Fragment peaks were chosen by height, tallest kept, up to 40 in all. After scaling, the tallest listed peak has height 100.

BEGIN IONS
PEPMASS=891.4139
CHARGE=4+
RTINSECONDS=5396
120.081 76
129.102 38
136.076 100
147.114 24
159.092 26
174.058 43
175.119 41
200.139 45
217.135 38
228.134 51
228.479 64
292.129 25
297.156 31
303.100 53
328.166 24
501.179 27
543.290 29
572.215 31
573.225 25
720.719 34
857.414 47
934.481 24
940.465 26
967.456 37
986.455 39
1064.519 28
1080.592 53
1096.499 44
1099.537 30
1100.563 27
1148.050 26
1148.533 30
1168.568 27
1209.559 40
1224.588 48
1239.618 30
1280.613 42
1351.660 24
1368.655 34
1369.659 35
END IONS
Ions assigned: 175.119 is y1 +R, 543.290 is y5, 857.414 is y8 +GQE, 986.455 is y9 +E, 1099.537 is y10 +L, 174.058 is b1 +[Acetyl]-M, 303.100 is b2 +E, 297.156 is int(AAGP), 136.076 is immonium Y
Match: [Acetyl]-MEYPAPATVQAADGGAAGPYSSSELLEGQEPDGVR
Match probability: 0.60
Alternative assignments: nothing close

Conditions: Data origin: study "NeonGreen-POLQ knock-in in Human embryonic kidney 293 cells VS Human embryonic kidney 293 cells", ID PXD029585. Source species: Homo sapiens. The sample: strain: HEK-293T; material: nuclear extract; extract: mNeonGreen-Trap immunoprecipitation. Protease used: trypsin. Spectra were acquired by HCD fragmentation; the instrument was Orbitrap Exploris 480.